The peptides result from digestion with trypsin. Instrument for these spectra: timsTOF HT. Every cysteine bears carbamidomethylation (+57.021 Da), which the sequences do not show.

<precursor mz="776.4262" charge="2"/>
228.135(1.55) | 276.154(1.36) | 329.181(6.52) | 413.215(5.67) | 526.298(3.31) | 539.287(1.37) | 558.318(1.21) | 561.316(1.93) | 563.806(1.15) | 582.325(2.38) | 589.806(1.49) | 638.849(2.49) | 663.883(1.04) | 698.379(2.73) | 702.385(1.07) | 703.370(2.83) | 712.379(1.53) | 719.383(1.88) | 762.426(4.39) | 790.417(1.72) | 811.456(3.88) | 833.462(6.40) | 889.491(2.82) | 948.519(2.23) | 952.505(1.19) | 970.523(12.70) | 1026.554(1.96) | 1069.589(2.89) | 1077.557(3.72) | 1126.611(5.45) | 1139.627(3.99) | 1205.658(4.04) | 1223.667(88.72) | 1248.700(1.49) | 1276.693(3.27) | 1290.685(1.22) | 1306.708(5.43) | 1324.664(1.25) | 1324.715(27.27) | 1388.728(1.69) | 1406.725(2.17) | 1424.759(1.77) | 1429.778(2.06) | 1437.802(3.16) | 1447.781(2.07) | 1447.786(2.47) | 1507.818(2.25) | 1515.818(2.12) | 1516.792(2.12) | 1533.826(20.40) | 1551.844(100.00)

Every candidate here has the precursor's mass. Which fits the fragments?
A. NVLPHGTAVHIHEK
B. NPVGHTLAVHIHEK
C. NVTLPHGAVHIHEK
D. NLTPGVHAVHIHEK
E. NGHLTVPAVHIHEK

D, peptide NLTPGVHAVHIHEK.

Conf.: 99%
What each peak is: y2 276.154; y3 413.215; y4 526.298; y6 762.426; y7 833.462; y8 970.523; y9 1069.589; y10 1126.611; y10++ 563.806; y11 1223.667; y12 1324.715; y13 1437.802; b2 228.135; b3 329.181; b6 582.325; b7 719.383; b8 790.417; b9 889.491; b10 1026.554; b11 1139.627; b12 1276.693; b12++ 638.849; b13++ 703.370; y8-H2O 952.505; y11-H2O 1205.658; y12-H2O 1306.708; b11-H2O++ 561.316; a12 1248.700; prec 1551.844